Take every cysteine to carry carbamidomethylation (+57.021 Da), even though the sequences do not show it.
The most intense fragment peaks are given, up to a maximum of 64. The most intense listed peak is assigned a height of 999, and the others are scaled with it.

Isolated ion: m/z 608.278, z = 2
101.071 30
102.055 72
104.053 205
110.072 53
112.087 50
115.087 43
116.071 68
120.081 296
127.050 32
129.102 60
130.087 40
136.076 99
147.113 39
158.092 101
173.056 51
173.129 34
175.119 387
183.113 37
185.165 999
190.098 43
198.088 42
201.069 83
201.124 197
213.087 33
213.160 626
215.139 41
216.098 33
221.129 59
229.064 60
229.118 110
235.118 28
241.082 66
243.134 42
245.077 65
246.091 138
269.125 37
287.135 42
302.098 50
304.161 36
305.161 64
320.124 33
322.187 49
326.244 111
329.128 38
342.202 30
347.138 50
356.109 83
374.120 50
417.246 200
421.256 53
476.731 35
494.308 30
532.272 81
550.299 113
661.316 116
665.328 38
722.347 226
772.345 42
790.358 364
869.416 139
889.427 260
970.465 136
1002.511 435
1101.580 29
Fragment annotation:
| m/z | ion |
|---|---|
| 175.119 | y1+ |
| 322.187 | y2+ |
| 421.256 | y3+ |
| 550.299 | y4+ |
| 665.328 | y5+ |
| 722.347 | y6+ |
| 869.416 | y7+ |
| 970.465 | y8+ |
| 246.091 | b2+ |
| 347.138 | b3+ |
| 158.092 | y1-NH3+ |
| 305.161 | y2-NH3+ |
| 476.731 | y8-H2O++ |
| 229.064 | b2-NH3+ |
| 329.128 | b3-H2O+ |
| 302.098 | GDE internal |
| 320.124 | FGD internal |
| 102.055 | immonium E |
| 104.053 | immonium M |
| 112.087 | immonium R-NH3 |
| 120.081 | immonium F |
Best match: MNTFGDEVFR - firm, 99%
Modified residues: none; Monoisotopic mass: 1214.5390 Da; Explained intensity: 32%; Backbone bonds with an ion: 8 of 9; Source protein: BMA-LAM-2, isoform d (bma-lam-2, A0A0J9XNX7); Neutral mass: 1214.541 Da
Probably co-isolated: IVLVEEDLER, 2+, precursor 607.84. Ions: b2+ 213.160, y2+ 304.161, b3+ 326.244, y3+ 417.246, y4+ 532.272, y5+ 661.316, y6+ 790.358, y7+ 889.427, y8+ 1002.511, y9+ 1101.580

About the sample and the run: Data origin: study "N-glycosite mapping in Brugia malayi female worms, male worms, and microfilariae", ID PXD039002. This sample is of Brugia malayi origin. Sample details: material: microfilariae; time: microfilariae; treatment: PNGase F deglycosylation in 18O water; extract: total tryptic peptides (no enrichment). Proteolysis: trypsin. Fragmentation: HCD; instrument: Q Exactive.